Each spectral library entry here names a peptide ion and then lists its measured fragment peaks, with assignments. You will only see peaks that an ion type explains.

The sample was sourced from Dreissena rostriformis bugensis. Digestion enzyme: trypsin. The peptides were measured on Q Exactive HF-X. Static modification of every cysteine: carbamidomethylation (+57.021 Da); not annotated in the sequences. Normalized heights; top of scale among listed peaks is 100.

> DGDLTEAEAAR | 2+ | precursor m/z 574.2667
102.0554 16 immonium E
145.0611 9 a2
158.0919 8 y1-NH3
173.0556 20 b2
175.1192 37 y1
270.0705 8 b3-H2O
288.0830 71 b3
302.1342 7 internal TEA
317.1942 11 y3
446.2361 11 y4
517.2733 34 y5
628.3017 7 y6-H2O
646.3142 35 y6
747.3626 100 y7
860.4493 15 y8
Confidence: almost certain

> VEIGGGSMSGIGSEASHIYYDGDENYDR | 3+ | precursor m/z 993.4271
110.0714 9 immonium H
136.0750 7 immonium Y
171.1122 6 internal IG
175.1190 26 y1
201.1232 48 a2
229.1180 100 b2
567.2510 9 y4
696.2938 22 y5
868.3416 44 y7
983.3634 16 y8
995.9073 26 y17++
1052.4608 5 y18++
1080.9497 14 y19++
1115.4562 8 y20-H2O++
1124.4814 25 y20++
1146.4293 24 y9
1189.9755 8 y21++
1233.5168 10 y22++
1262.0116 7 y23++
1290.5219 10 y24++
1309.4979 52 y10
1310.0189 7 y25-H2O++
1319.0520 25 y25++
1375.6042 6 y26++
1422.5865 15 y11
1646.6587 6 y13
Confidence: almost certain

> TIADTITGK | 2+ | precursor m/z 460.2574
129.1020 25 y1-H2O
130.0862 6 y1-NH3
147.1125 14 y1
186.1232 3 y2-H2O
187.1438 100 a2
189.0859 5 internal DT-CO
197.1286 3 b2-H2O
204.1341 8 y2
215.1388 17 b2
217.0798 5 internal DT
270.1072 4 internal ADT-H2O
288.1178 10 internal ADT
305.1815 22 y3
383.1913 3 b4-H2O
401.2009 3 b4
418.2660 4 y4
502.2497 4 b5
519.3120 8 y5
634.3384 9 y6
705.3760 39 y7
Confidence: almost certain

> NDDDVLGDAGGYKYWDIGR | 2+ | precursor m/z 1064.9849
136.0755 11 immonium Y
175.1191 21 y1
230.0768 33 b2
232.1399 29 y2
330.1295 12 internal DDV
345.1042 17 b3
345.2244 84 y3
346.0882 10 internal DDD
442.1206 13 b4-H2O
443.1055 27 b4-NH3
460.1320 100 b4
460.2502 27 y4
531.2053 33 a5
542.1708 13 b5-NH3
559.1960 36 b5
607.8036 8 y10++
643.3176 15 y11++
646.3321 28 y5
672.2805 8 b6
729.3401 22 y13++
785.8862 21 y14++
786.3868 26 y14++ M+1
809.4035 36 y6
835.4143 20 y15++
892.9319 9 y16++
893.4352 11 y16++ M+1
937.4880 22 y7
941.4246 11 y17-H2O++
950.4418 12 y17++
1055.9872 19 parent-H2O++
1056.4781 28 parent-NH3++
1100.5558 13 y8
1157.5605 12 y9
1214.5980 45 y10
1285.6295 54 y11
1400.6488 16 y12
1457.6886 82 y13
1570.7648 29 y14
Confidence: almost certain

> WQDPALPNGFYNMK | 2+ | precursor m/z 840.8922
101.0715 13 immonium Q
120.0809 35 immonium F
129.1023 32 y1-H2O
130.0860 14 y1-NH3
136.0758 53 immonium Y
147.1127 24 y1
159.0915 81 immonium W
284.1234 27 internal DPA
298.1180 27 b2-NH3
315.1444 16 b2
392.1954 11 y3
397.2096 12 internal DPAL
413.1444 27 b3-NH3
430.1733 19 b3
555.2565 14 y4
598.2673 10 b5
711.3455 11 b6
970.4428 100 y8
1083.5299 13 y9
1126.5393 25 b10
1251.6118 34 y11
Confidence: almost certain

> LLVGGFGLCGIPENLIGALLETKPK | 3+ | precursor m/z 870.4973
120.0811 27 immonium F
129.1024 28 y1-H2O
147.1127 12 y1
199.1808 85 a2
227.1035 20 internal PE
227.1756 93 b2
228.1344 13 internal NL
230.1495 11 internal TK
242.1498 16 internal IGA
244.1655 31 y2
274.1216 32 internal LC
331.1438 25 internal GLC
341.1459 59 internal PEN
341.2201 11 internal NLI
372.2604 9 y3
375.2039 11 internal GFGL
388.1620 14 internal GLCG
454.2291 35 internal IPEN
567.3144 15 internal PENLI
585.3246 12 y5-NH3
602.3550 21 y5
715.4346 25 y6
761.9474 52 y14++
828.5198 18 y7
899.5500 12 y8
956.5782 100 y9
1069.6658 39 y10
1087.6018 29 b11
1522.8875 84 y14
Confidence: almost certain